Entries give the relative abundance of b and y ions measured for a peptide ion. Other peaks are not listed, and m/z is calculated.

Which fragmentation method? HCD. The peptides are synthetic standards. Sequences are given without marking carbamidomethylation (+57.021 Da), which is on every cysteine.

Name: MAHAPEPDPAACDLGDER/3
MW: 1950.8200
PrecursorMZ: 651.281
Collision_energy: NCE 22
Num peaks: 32
175.119 2 y1
304.162 11 y2
340.144 3 b3
367.668 2 b7^2
411.181 13 b4
419.188 3 y3
425.182 16 b8^2
432.679 19 y7^2
468.198 19 y8^2
473.708 34 b9^2
476.210 23 y4
509.227 55 b10^2
544.745 44 b11^2
552.243 100 y10^2
589.294 15 y5
624.760 11 b12^2
637.276 20 b6
658.283 15 y12^2
682.274 20 b13^2
704.321 26 y6
738.816 17 b14^2
767.327 3 b15^2
771.330 2 y14^2
806.849 2 y15^2
824.840 2 b16^2
849.356 54 b8
864.352 48 y7
935.389 42 y8
1006.426 9 y9
1017.446 14 b10
1088.483 15 b11
1103.479 17 y10

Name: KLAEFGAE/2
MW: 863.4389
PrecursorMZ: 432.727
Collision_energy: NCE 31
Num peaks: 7
148.060 100 y1
219.098 20 y2
313.223 4 b3
442.266 12 b4
589.334 6 b5
646.356 24 b6
717.393 10 b7

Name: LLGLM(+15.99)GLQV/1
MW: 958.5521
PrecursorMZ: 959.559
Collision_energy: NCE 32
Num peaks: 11
227.175 23 b2
246.145 35 y2
284.197 72 b3
359.229 7 y3
397.281 31 b4
544.316 38 b5
563.286 27 y5
601.338 100 b6
714.422 38 b7
733.391 15 y7
842.480 19 b8

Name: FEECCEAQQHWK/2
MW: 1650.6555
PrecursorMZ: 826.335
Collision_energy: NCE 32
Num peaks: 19
147.113 20 y1
277.118 100 b2
333.192 63 y2
406.161 32 b3
470.251 59 y3
543.743 9 y8^2
566.192 9 b4
598.310 20 y4
623.758 22 y9^2
688.280 18 y10^2
726.368 21 y5
752.801 9 y11^2
797.405 56 y6
926.448 30 y7
1086.479 43 y8
1246.509 34 y9
1319.478 4 b10
1375.552 28 y10
1504.594 3 y11

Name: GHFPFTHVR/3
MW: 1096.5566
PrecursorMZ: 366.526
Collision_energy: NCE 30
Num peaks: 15
175.119 43 y1
195.088 100 b2
206.127 28 y3^2
256.651 6 y4^2
274.187 42 y2
330.185 5 y5^2
342.156 45 b3
378.711 46 y6^2
411.246 59 y3
439.209 10 b4
452.245 6 y7^2
512.294 77 y4
586.277 3 b5
659.362 67 y5
756.415 18 y6

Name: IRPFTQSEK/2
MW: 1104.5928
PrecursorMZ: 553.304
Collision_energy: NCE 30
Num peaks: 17
147.113 66 y1
270.192 51 b2
276.155 19 y2
363.187 27 y3
372.214 7 b6^2
415.730 7 b7^2
418.711 14 y7^2
480.251 2 b8^2
491.246 8 y4
496.762 11 y8^2
514.314 11 b4
592.294 11 y5
615.361 17 b5
743.420 47 b6
830.452 44 b7
836.415 90 y7
959.495 100 b8

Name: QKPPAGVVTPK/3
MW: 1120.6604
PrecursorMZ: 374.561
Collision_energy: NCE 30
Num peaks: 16
147.113 18 y1
222.644 3 y4^2
244.166 100 y2
336.208 3 y7^2
345.213 34 y3
354.214 5 b3
384.734 8 y8^2
433.261 20 y9^2
444.282 24 y4
451.266 1 b4
543.350 5 y5
579.325 5 b6
600.372 29 y6
671.409 9 y7
768.461 13 y8
865.514 5 y9

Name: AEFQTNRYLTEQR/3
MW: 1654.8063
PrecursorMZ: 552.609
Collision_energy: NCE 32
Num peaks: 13
175.119 5 y1
201.087 21 b2
303.178 14 y2
348.155 1 b3
432.220 3 y3
483.262 3 y7^2
533.268 14 y4
540.283 9 y8^2
590.807 41 y9^2
654.836 40 y10^2
728.371 100 y11^2
792.892 11 y12^2
809.415 4 y6

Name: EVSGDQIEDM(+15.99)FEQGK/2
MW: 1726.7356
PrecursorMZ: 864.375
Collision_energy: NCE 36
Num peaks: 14
147.113 28 y1
204.134 95 y2
229.118 54 b2
332.193 100 y3
461.235 70 y4
488.199 16 b5
608.304 70 y5
755.339 36 y6
870.366 43 y7
999.409 73 y8
1112.493 29 y9
1240.551 4 y10
1412.600 5 y12
1499.632 7 y13

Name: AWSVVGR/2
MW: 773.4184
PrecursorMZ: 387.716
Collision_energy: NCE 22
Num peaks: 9
175.119 1 y1
232.140 3 y2
258.124 30 b2
331.209 11 y3
345.156 2 b3
352.198 4 y6^2
430.277 9 y4
517.309 100 y5
703.389 1 y6

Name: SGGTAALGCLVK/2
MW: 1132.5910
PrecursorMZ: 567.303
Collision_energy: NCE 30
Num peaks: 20
145.061 15 b2
147.113 31 y1
202.082 18 b3
246.181 20 y2
303.130 18 b4
345.204 2 y6^2
359.265 7 y3
374.167 12 b5
380.723 2 y7^2
445.204 13 b6
466.765 2 y9^2
519.296 9 y4
558.288 41 b7
576.317 79 y5
689.401 77 y6
760.439 100 y7
831.476 70 y8
932.523 11 y9
989.545 10 y10
1046.566 2 y11

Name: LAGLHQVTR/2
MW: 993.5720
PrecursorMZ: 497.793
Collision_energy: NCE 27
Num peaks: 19
175.119 9 y1
185.128 18 b2
242.150 32 b3
276.167 8 y2
320.680 47 y5^2
355.234 5 b4
375.235 13 y3
377.222 11 y6^2
405.733 96 y7^2
441.251 100 y8^2
492.293 15 b5
503.294 42 y4
620.352 6 b6
640.353 71 y5
719.420 5 b7
753.437 4 y6
810.458 43 y7
820.468 4 b8
881.495 11 y8